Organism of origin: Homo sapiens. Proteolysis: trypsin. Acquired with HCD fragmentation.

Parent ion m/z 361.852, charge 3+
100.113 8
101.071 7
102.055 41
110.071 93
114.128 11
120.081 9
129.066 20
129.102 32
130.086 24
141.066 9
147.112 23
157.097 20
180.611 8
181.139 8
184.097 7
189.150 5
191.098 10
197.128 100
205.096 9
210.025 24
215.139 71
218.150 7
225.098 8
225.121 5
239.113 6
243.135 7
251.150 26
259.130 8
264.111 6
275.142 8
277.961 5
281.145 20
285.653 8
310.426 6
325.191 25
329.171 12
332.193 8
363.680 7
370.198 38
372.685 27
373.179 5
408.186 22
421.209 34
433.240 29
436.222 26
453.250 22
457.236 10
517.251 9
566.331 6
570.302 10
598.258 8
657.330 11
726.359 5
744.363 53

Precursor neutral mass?
Computed: 1082.534 Da. Method: (m/z − 1.00728) × 3.

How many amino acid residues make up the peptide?
Number of residues: 10.

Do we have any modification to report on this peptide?
None to report.

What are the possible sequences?
ELPSSHTNAK
ID confidence: secure, 99%

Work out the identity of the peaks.
y1	147.11
y2	218.15
y3	332.19
y4	433.24
y5	570.30
y5(2+)	285.65
y6	657.33
y6(2+)	329.17
y7	744.36
y7(2+)	372.69
y8(2+)	421.21
y8(3+)	281.15
b2	243.14
y1-H2O	129.10
y1-NH3	130.09
y7-H2O	726.36
y7-H2O(2+)	363.68
b2-H2O	225.12
a1	102.06
a2	215.14
SH internal	225.10
HT internal	239.11
Imm-H	110.07